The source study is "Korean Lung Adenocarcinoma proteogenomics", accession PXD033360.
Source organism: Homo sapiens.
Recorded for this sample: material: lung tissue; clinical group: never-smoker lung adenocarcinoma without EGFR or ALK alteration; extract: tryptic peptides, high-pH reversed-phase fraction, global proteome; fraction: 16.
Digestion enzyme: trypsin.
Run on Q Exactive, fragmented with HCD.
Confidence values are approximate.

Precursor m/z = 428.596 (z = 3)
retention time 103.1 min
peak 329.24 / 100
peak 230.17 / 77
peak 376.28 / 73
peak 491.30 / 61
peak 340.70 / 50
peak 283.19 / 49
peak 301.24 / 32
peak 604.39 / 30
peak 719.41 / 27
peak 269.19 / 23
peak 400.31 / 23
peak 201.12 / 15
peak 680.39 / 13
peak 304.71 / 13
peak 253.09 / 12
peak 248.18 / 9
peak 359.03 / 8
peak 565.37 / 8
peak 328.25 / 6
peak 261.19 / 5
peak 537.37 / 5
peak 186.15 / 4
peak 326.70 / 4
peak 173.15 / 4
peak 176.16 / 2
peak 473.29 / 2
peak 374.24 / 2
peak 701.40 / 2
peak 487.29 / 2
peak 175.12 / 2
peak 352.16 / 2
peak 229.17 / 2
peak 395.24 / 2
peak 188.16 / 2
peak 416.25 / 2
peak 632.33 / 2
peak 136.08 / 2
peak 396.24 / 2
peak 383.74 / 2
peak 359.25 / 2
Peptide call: (+229.16)-VVHDLDK(+229.16)
Assignment confidence: very strong
Not ruled out: none
PTMs: a TMT 6/10/11-plex tag on the N-terminus and a TMT 6/10/11-plex tag on K7; Monoisotopic mass: 1282.7651 Da; Intensity explained: 83%; Bond coverage: 5 of 6; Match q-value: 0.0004; From protein: Mitochondrial inner membrane protein OXA1L (OXA1L, Q15070); Organism: Homo sapiens; Observed mass: 1282.766 Da
Peaks accounted for: 230.17 -> tag ion | 253.09 -> HD internal | 283.19 -> b3++ | 301.24 -> a1 | 329.24 -> b1 | 340.70 -> b4++ | 352.16 -> VHD internal | 359.25 -> y1-NH3 | 376.28 -> y1 | 400.31 -> a2 | 473.29 -> y2-H2O | 491.30 -> y2 | 537.37 -> a3 | 565.37 -> b3 | 604.39 -> y3 | 680.39 -> b4 | 701.40 -> y4-H2O | 719.41 -> y4